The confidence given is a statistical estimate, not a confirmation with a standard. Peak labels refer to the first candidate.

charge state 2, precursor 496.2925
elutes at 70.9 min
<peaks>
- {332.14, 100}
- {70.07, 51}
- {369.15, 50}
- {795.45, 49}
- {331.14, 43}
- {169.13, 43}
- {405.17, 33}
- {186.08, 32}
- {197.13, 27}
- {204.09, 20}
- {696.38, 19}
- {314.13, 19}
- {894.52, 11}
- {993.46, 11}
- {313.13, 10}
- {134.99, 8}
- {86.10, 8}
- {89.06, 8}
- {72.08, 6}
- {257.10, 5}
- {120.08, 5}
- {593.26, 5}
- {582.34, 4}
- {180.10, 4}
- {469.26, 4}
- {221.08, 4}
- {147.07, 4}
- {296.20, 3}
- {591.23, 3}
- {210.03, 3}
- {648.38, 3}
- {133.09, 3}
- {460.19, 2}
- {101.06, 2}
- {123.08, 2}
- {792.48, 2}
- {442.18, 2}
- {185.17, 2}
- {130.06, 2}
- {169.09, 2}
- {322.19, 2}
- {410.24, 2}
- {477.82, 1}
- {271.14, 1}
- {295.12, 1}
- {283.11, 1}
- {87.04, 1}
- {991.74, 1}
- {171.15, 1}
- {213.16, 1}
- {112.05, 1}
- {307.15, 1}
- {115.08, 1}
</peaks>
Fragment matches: {"70.07": "Imm-P", "72.08": "Imm-V", "86.10": "Imm-L/I", "120.08": "Imm-F", "169.13": "a2", "197.13": "b2", "296.20": "b3", "322.19": "y2", "410.24": "b4", "469.26": "y3", "582.34": "y4", "696.38": "y5", "795.45": "y6", "894.52": "y7"}
Rank 1: PVVNIFRF (very strong, 99%)
Modifications: none
Molecular formula: C49H74N12O10
Theoretical neutral mass: 990.5651 Da
Mass error: +5.4 ppm
Intensity explained: 37%
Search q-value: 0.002
Source protein: Succinate-semialdehyde dehydrogenase, mitochondrial (GEV33_004944, A0A8J6HNR8)
Species: Tenebrio molitor
Observed mass: 990.570 Da

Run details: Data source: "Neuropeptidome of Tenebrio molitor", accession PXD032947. Derived from Tenebrio molitor. The peptides were measured without protease digestion. The instrument was Q Exactive.